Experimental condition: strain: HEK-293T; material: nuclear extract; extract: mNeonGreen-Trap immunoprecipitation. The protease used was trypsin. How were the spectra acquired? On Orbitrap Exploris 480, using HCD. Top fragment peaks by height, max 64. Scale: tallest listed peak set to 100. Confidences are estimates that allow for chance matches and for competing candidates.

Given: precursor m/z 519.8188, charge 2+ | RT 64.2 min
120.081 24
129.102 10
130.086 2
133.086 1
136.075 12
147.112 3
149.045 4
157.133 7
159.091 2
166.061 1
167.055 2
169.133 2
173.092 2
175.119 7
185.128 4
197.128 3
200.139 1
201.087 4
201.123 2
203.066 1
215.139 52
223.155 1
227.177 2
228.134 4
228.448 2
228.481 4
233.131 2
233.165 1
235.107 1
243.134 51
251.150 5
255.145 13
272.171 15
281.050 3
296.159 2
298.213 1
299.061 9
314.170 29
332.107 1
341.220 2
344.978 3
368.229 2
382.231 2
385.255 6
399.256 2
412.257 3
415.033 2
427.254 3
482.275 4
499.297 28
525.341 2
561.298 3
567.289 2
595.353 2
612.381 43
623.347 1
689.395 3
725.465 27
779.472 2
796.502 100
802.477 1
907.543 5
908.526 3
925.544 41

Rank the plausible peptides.
IEALLNLPR
Chance of being right: 0.99

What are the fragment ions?
mz,ion
157.133,internal AL-28
173.092,internal EA-28
175.119,y1
185.128,internal AL
200.139,internal LN-28
201.087,internal EA
215.139,a2
227.177,internal LL
228.134,internal LN
243.134,b2
255.145,y2-17
272.171,y2
296.159,b3-18
298.213,internal ALL
314.170,b3
341.220,internal LLN
368.229,y3-17
385.255,y3
412.257,internal ALLN
427.254,b4
482.275,y4-17
499.297,y4
595.353,y5-17
612.381,y5
725.465,y6
779.472,y7-17
796.502,y7
907.543,y8-18
908.526,y8-17
925.544,y8